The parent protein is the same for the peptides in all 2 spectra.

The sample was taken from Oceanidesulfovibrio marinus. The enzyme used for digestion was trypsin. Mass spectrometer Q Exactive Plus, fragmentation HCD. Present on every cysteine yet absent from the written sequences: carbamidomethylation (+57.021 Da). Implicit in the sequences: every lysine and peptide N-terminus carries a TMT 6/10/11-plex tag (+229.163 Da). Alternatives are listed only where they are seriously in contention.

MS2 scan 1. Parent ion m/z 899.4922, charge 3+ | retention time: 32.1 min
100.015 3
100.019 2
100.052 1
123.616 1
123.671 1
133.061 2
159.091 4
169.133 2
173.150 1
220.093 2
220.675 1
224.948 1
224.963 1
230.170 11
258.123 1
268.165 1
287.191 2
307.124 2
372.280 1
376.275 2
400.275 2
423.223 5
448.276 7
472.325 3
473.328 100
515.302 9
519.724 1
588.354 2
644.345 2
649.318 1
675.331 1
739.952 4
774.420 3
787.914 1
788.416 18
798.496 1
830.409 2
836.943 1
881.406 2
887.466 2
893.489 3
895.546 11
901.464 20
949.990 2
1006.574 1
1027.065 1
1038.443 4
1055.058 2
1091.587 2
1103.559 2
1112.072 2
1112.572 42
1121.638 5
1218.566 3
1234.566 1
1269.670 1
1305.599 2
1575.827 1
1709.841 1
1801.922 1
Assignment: GIDEGESATEKPEPPIDPK (99%)
Fragment ions: y1 at 376.275; y2 at 473.328; y3 at 588.354; y5 at 798.496; y6 at 895.546; y6(2+) at 448.276; y8 at 1121.638; y9(2+) at 739.952; y15(2+) at 1027.065; y16(2+) at 1091.587; b1 at 287.191; b2 at 400.275; b3 at 515.302; b4 at 644.345; b6 at 830.409; b10 at 1218.566; b11 at 1575.827; b11(2+) at 788.416; b12(2+) at 836.943; b13 at 1801.922; b13(2+) at 901.464; b14(2+) at 949.990; b16(2+) at 1055.058; b17(2+) at 1112.572; y7-H2O at 1006.574; b17-H2O(2+) at 1103.559; a2 at 372.280; precursor-H2O(3+) at 893.489; internal-PPID at 423.223; internal-PEPPID at 649.318; tag ion at 230.170

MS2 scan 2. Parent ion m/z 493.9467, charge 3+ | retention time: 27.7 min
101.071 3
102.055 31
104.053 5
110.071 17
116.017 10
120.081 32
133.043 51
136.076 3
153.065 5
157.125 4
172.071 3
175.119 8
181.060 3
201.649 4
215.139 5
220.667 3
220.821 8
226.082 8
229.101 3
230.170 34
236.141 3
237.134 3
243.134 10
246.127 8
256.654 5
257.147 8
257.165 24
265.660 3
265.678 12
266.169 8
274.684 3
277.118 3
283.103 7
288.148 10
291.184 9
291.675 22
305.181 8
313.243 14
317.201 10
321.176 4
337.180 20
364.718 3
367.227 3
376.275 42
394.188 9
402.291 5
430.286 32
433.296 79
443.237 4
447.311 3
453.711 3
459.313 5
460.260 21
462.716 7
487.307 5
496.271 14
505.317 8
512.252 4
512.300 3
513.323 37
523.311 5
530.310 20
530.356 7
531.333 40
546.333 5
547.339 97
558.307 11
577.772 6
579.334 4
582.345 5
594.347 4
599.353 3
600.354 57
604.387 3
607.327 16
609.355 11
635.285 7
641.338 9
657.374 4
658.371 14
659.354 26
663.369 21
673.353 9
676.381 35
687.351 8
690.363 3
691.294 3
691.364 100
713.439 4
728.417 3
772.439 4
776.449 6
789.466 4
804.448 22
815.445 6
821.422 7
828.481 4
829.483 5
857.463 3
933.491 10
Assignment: SITCLENGK (99%)
Fragment ions: y1 at 376.275; y2 at 433.296; y3 at 547.339; y4 at 676.381; y5 at 789.466; b1 at 317.201; b2 at 430.286; b3 at 531.333; b4 at 691.364; b5 at 804.448; b6 at 933.491; y3-NH3 at 530.310; y3-NH3(2+) at 265.660; y4-H2O at 658.371; y4-NH3 at 659.354; y5-NH3 at 772.439; b3-H2O at 513.323; b4-H2O at 673.353; a2 at 402.291; a4 at 663.369; a5 at 776.449; internal-NG at 172.071; internal-IT at 215.139; internal-LE at 243.134; imm(E) at 102.055; imm(C(cam)) at 133.043; tag ion at 230.170

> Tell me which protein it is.
Transcriptional regulator (DQK91_08620, A0A6P1ZL39).

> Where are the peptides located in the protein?
GIDEGESATEKPEPPIDPK (39-57), SITCLENGK (64-72).

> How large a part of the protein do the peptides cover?
The peptides include 28 of the 129 residues of the protein (22%).